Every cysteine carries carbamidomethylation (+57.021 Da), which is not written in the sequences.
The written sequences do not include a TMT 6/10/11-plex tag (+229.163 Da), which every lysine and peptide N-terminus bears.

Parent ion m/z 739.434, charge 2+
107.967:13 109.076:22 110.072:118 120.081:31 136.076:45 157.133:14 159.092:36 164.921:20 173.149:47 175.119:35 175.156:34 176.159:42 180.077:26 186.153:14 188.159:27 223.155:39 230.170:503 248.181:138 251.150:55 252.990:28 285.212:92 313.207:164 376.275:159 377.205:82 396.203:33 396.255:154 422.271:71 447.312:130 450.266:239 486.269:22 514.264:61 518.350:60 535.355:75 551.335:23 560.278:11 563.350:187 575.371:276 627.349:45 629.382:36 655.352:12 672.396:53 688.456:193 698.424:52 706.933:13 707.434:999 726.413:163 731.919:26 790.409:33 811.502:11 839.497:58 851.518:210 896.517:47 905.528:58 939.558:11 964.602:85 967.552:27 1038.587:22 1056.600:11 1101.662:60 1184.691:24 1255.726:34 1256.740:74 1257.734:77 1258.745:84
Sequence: M(ox)HLYLGAAK
How sure: 99%
Modifications: oxidation on M1 | Molecular formula: C62[13C]8H114N14[15N]2O16S | Calculated monoisotopic mass: 1476.8529 Da | Matched intensity: 68% | Cleavages seen: 8 of 8 | Measured neutral mass: 1476.853 Da | Residues whose order the peaks leave open: none
Annotation:
107.967 13 ?
109.076 22 ?
110.072 118 imm. H
120.081 31 ?
136.076 45 imm. Y
157.133 14 ?
159.092 36 ?
164.921 20 ?
173.149 47 ?
175.119 35 ?
175.156 34 ?
176.159 42 ?
180.077 26 ?
186.153 14 ?
188.159 27 ?
223.155 39 ?
230.170 503 whole tag
248.181 138 ?
251.150 55 ?
252.990 28 ?
285.212 92 ?
313.207 164 ?
376.275 159 y1
377.205 82 b1
396.203 33 ?
396.255 154 ?
422.271 71 ?
447.312 130 y2
450.266 239 b2-CH4SO
486.269 22 a2
514.264 61 b2
518.350 60 y3
535.355 75 ?
551.335 23 y8++
560.278 11 ?
563.350 187 b3-CH4SO
575.371 276 y4
627.349 45 b3
629.382 36 ?
655.352 12 ?
672.396 53 ?
688.456 193 y5
698.424 52 ?
706.933 13 ?
707.434 999 parent-CH4SO++
726.413 163 b4-CH4SO
731.919 26 ?
790.409 33 b4
811.502 11 ?
839.497 58 b5-CH4SO
851.518 210 y6
896.517 47 b6-CH4SO
905.528 58 ?
939.558 11 ?
964.602 85 y7
967.552 27 b7-CH4SO
1038.587 22 b8-CH4SO
1056.600 11 ?
1101.662 60 y8
1184.691 24 ?
1255.726 34 ?
1256.740 74 ?
1257.734 77 ?
1258.745 84 ?

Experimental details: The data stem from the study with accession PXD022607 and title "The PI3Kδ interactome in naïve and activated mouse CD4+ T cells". Taxonomy: Mus musculus. Conditions of this sample: material: CD4+ T cell blasts; extract: streptavidin affinity purification; mixed: p110δ-AviTag vs control pull-down, unstimulated vs TCR-stimulated. Cleavage enzyme: trypsin. The spectra come from Q Exactive Plus, and fragmentation was by HCD.